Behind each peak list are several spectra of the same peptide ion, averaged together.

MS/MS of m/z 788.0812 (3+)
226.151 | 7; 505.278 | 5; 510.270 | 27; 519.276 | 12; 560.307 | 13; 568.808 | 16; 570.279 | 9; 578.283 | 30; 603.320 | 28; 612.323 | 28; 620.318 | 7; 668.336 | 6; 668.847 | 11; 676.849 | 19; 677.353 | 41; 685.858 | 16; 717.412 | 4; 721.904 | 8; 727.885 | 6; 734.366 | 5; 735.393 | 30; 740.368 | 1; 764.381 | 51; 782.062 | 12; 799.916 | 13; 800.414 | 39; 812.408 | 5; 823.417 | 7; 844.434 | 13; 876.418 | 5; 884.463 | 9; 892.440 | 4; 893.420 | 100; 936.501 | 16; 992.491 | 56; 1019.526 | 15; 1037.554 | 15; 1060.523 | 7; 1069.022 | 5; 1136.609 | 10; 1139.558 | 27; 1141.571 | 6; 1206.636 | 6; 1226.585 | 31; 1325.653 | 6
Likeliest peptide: PKPDNTIGLTVSFVESVW(ox)SAAK
Reliability: 99%
Formula: C107H168N26O34; Intensity explained: 81%; Order not fixed by the main ion series: P1-K2, P3-G8, W18-K22
Peaks accounted for: 226.151 (b2), 510.270 (b10-H2O^2), 519.276 (b10^2), 568.808 (b11^2), 570.279 (y10^2), 578.283 (y5), 603.320 (b12-H2O^2), 612.323 (b12^2), 676.849 (b13-H2O^2), 677.353 (y6), 685.858 (b13^2), 735.393 (b14^2), 764.381 (y7), 782.062 (precursor-H2O^3), 799.916 (b15^2), 823.417 (b8), 893.420 (y8), 936.501 (b9), 992.491 (y9), 1019.526 (b10-H2O), 1037.554 (b10), 1060.523 (y20-NH3^2), 1069.022 (y20^2), 1136.609 (b11), 1139.558 (y10), 1226.585 (y11), 1325.653 (y12)

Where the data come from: The biological material was derived from Zea mays. Method used for fragmentation: CID.